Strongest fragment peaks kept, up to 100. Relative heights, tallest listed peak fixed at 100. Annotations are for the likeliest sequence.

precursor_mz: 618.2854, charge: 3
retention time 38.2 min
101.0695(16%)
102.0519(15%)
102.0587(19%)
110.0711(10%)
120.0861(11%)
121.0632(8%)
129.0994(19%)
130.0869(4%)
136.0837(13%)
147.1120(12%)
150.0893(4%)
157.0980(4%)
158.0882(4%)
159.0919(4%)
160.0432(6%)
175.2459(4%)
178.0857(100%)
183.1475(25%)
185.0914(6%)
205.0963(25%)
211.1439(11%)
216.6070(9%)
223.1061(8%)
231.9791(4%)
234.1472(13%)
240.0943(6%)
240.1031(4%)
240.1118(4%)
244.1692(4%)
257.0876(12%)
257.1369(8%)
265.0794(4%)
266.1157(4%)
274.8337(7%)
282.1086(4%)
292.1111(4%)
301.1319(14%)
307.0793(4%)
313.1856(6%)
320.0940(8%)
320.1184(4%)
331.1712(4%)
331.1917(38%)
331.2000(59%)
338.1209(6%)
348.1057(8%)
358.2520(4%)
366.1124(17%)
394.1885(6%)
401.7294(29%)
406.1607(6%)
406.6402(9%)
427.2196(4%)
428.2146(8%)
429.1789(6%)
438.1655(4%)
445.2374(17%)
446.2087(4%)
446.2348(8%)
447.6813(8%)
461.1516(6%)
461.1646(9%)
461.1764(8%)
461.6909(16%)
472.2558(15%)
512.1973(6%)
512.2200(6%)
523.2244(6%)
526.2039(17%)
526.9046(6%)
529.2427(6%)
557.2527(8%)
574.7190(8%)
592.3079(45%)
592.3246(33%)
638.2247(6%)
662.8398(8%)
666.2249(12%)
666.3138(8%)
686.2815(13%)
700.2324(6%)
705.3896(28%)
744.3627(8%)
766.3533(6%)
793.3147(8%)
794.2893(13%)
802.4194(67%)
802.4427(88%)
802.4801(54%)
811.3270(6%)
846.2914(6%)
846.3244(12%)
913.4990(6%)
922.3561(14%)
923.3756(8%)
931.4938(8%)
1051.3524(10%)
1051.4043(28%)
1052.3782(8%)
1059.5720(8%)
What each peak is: 147.1120 y1 +K; 234.1472 y2 +S; 331.2000 y3 +P; 445.2374 y4 +N; 592.3079 y5 +F; 705.3896 y6 +I; 802.4427 y7 +P; 401.7294 y7++; 931.4938 y8 +E; 1059.5720 y9 +Q; 662.8398 y11++ +HQ; 744.3627 y12++ +Y; 366.1124 b2 +(ac)-YC(cam); 666.2249 b4 +YH; 794.2893 b5 +Q; 922.3561 b6 +Q; 461.6909 b6++; 1051.4043 b7 +E; 526.2039 b7++; 574.7190 b8++ +P; 129.0994 y1-H2O; 130.0869 y1-NH3; 313.1856 y3-H2O; 157.0980 y3-H2O++; 427.2196 y4-H2O; 428.2146 y4-NH3; 913.4990 y8-H2O; 348.1057 b2-H2O; 178.0857 a1; 338.1209 a2; 183.1475 PI-CO internal; 185.0914 PS internal; 211.1439 PI internal; 301.1319 YH internal; 394.1885 HQQ internal; 446.2087 FNPS internal; 461.1646 C(cam)YH internal; 472.2558 PIFN internal; 523.2244 HQQE internal; 557.2527 YHQQ internal; 101.0695 immonium Q; 110.0711 immonium H; 446.2348 y4 isotope
Rank 1: (ac)-YC(cam)YHQQEPIFNPSK
Match confidence: highly likely, 85%
Precursor mass error: +5.0 ppm
Bond coverage: 12 of 13
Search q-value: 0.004
Measured neutral mass: 1851.834 Da
Residues whose order the peaks leave open: Y1-C2

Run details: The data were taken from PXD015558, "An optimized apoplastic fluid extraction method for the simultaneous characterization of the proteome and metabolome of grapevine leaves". The sample was prepared from Vitis vinifera. Recorded for this sample: material: leaf apoplastic fluid; extract: apoplastic proteins, methanol/ammonium acetate precipitated, in-gel trypsin digest. Proteolysis was carried out with trypsin. Measurements were performed with TripleTOF 6600 as the instrument.